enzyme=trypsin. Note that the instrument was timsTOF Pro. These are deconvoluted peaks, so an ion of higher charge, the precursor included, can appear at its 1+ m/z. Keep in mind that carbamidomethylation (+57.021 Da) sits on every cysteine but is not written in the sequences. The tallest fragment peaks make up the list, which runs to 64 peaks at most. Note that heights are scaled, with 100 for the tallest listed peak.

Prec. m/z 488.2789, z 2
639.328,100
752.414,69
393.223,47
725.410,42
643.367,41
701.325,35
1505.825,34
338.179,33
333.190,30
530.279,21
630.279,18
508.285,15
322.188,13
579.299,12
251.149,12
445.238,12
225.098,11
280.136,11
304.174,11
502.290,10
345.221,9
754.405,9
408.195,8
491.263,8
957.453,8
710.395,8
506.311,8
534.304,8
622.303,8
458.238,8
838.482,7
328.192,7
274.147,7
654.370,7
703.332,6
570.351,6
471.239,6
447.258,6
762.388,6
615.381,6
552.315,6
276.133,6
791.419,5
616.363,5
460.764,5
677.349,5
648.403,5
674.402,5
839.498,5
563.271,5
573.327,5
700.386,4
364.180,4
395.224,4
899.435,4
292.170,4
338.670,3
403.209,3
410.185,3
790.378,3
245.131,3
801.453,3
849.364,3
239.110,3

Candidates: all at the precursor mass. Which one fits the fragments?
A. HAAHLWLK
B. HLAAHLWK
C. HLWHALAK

HLAAHLWK, listed as B.

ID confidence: 99%
Explained peaks: b4 = 393.223; y6 = 725.410; b6 = 643.367; y2 = 333.190; b5 = 530.279; b3 = 322.188; b2 = 251.149; b3-H2O = 304.174; a5 = 502.290; y7 = 838.482; y5 = 654.370; y4++ = 292.170